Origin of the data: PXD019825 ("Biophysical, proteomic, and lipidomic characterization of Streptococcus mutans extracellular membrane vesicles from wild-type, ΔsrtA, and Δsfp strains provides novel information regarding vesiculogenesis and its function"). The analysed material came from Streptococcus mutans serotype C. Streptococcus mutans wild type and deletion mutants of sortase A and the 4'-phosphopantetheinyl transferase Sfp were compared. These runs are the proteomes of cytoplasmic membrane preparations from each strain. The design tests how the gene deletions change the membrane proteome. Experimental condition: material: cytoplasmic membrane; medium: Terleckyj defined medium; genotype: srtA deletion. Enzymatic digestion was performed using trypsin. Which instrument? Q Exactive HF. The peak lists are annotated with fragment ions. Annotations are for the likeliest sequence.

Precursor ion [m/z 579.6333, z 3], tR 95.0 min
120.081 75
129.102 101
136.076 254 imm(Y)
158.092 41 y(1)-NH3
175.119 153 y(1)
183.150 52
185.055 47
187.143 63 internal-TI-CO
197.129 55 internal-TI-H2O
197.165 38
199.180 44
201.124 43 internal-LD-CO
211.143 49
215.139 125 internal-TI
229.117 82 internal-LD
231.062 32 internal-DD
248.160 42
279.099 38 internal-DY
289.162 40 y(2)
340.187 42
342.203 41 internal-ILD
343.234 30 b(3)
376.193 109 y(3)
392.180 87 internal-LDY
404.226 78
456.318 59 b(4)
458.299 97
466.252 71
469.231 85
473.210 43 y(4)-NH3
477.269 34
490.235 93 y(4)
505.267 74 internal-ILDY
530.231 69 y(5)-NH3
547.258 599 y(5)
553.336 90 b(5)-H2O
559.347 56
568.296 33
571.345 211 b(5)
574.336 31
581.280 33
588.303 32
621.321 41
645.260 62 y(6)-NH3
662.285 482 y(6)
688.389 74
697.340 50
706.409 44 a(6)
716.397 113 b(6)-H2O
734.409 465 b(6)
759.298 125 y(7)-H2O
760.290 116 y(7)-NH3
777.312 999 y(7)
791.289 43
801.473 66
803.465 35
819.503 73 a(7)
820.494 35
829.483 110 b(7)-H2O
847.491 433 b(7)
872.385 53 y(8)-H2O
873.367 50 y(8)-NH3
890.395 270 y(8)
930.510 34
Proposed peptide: KTILDYLIDDGNSNR (99%)
Calculated monoisotopic mass: 1735.8741 Da
Intensity explained: 80%
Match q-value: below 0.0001
From protein: CRISPR-associated endonuclease Cas9 (cas9, Q8DTE3)
Taxon: Streptococcus mutans